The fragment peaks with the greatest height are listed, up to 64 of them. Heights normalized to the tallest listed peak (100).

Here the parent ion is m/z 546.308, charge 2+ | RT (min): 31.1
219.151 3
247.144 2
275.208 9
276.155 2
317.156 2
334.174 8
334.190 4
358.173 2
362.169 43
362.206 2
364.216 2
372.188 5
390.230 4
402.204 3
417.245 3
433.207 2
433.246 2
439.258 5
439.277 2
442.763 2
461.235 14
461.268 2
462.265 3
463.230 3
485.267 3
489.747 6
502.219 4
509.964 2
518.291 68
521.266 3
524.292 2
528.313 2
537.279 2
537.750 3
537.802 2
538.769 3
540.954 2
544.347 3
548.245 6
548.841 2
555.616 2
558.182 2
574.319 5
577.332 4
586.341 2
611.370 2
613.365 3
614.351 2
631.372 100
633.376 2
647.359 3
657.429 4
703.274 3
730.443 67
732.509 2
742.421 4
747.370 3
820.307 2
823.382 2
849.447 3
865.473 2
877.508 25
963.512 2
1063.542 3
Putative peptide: DVFVIKNEK, uncertain; else DFVVIKNEK, outside chance
Annotation, taking the likeliest candidate:
276.16: y2
518.29: y4
631.37: y5
730.44: y6
877.51: y7
439.26: y7++
362.17: b3
461.24: b4
574.32: b5
372.19: y3-H2O
613.37: y5-H2O
614.35: y5-NH3
334.17: a3
247.14: int(VF)
485.27: int(IKNE)

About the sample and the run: Sample organism: Flavobacterium sp. F52. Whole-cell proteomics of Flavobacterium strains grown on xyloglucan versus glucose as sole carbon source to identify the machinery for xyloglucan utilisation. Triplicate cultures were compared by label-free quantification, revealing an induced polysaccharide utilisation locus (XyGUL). Experimental condition: material: whole cells; medium: minimal A medium with glucose. Digest: trypsin. These spectra were measured on Orbitrap Fusion.